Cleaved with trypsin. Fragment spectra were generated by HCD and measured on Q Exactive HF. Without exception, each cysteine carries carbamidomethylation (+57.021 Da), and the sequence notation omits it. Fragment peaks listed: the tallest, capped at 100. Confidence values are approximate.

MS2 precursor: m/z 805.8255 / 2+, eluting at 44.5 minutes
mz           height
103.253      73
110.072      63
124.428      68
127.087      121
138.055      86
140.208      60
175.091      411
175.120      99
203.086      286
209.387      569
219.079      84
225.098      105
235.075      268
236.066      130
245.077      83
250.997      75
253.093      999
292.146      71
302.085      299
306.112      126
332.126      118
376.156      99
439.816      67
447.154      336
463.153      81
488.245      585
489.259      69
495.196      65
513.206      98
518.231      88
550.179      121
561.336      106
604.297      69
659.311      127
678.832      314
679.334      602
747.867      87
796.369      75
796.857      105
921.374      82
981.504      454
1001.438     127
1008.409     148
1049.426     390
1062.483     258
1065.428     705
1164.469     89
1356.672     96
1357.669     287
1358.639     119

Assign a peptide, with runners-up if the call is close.
1. AMEDVGSDM[Oxidation]GNPSER: almost certain, 99%

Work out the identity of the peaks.
- 1065.428: y10
- 488.245: y4
- 175.091: a2
- 447.154: b4
- 203.086: b2
- 1008.409: y9
- 659.311: y6
- 332.126: b3
- 175.120: y1
- 921.374: y8

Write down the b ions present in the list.
b2, b3 and b4.

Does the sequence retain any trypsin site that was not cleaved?
No, none.

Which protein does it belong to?
Peptidyl-prolyl cis-trans isomerase CYP19-3 (CYP19-3, Q38867), residues 148 to 162.

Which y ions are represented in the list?
y1, y4, y6, y8, y9 and y10.